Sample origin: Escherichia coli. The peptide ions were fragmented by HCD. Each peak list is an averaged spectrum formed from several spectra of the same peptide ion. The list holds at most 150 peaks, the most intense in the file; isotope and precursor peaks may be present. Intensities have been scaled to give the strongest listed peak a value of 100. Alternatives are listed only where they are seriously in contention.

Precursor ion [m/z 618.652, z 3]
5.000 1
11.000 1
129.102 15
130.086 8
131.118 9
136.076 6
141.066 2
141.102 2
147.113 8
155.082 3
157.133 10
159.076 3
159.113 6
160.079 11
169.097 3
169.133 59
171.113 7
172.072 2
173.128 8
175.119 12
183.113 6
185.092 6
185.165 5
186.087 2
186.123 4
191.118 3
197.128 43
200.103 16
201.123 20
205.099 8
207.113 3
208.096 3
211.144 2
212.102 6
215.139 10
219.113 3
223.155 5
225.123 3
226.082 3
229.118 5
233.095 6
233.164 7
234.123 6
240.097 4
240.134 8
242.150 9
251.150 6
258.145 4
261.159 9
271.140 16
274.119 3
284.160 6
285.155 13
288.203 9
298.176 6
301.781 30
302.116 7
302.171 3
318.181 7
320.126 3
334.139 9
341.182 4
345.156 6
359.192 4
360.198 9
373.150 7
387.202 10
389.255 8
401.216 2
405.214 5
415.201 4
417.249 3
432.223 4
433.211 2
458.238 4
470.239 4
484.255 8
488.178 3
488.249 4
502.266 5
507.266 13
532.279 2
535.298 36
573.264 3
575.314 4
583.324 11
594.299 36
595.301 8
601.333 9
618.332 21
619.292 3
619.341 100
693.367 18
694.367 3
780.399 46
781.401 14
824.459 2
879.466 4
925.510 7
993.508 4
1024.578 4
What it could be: {"MTSLVSLENVSVSFGQR": "99%"}
Backbone bonds with an ion: 12 of 16 | Source protein: Zinc import ATP-binding protein ZnuC (znuC, P0A9X1) | Residues: 1-17 | Species: Escherichia coli
Fragment assignments: y1 = 175.12, a2 = 205.10, b2 = 233.10, int. TSL-H2O = 284.16, int. TSL = 302.17, b3 = 320.13, y3 = 360.20, a4 = 405.21, b4-H2O = 415.20, b4 = 433.21, y9-H2O 2+ = 488.25, y4 = 507.27, b5 = 532.28, y5 = 594.30, y5 iso1 = 595.30, y6 = 693.37, y6 iso1 = 694.37, y7 = 780.40, y7 iso1 = 781.40, y8 = 879.47, y9 = 993.51